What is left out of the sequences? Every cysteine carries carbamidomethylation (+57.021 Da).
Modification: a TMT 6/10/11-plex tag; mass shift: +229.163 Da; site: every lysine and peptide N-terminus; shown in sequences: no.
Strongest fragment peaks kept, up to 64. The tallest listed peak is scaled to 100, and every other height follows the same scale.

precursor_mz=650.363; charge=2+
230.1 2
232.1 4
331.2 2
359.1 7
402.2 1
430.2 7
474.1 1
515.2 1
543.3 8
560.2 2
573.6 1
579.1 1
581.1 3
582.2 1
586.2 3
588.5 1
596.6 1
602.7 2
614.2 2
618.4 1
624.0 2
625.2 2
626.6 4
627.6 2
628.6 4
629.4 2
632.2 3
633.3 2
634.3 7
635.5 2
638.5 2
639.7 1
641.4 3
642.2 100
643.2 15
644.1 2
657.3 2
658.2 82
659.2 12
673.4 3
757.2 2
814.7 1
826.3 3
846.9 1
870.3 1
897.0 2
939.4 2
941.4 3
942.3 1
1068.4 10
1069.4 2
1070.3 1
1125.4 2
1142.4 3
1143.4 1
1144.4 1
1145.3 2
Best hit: EAIDPALEGR
Confidence: confident
Modified residues: only the fixed ones
Explained intensity: 77%
Cleavages seen: 7 of 9
Source protein: Cadherin-related family member 2 (CDHR2, Q9BYE9)
Organism: Homo sapiens
Residues whose order the peaks leave open: P5-A6, G9-R10
Assigned peaks:
m/z 232.1: y2
m/z 359.1: b1
m/z 430.2: b2
m/z 543.3: b3
m/z 625.2: y6-NH3
m/z 641.4: p-H2O++
m/z 642.2: y6
m/z 643.2: y6 isotope
m/z 658.2: b4
m/z 659.2: b4 isotope
m/z 757.2: y7
m/z 826.3: b6
m/z 939.4: b7
m/z 941.4: y9
m/z 942.3: y9 isotope
m/z 1068.4: b8
m/z 1069.4: b8 isotope

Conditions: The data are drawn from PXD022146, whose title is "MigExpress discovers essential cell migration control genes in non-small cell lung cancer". The sample was sourced from Homo sapiens. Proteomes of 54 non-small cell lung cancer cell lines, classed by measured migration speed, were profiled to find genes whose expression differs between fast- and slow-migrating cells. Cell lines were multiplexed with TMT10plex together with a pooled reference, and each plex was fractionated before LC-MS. Proteolysis: trypsin. Fragmentation by CID; spectra measured on Orbitrap Fusion Lumos. Low-resolution MS/MS; allow 0.5 m/z on fragment masses.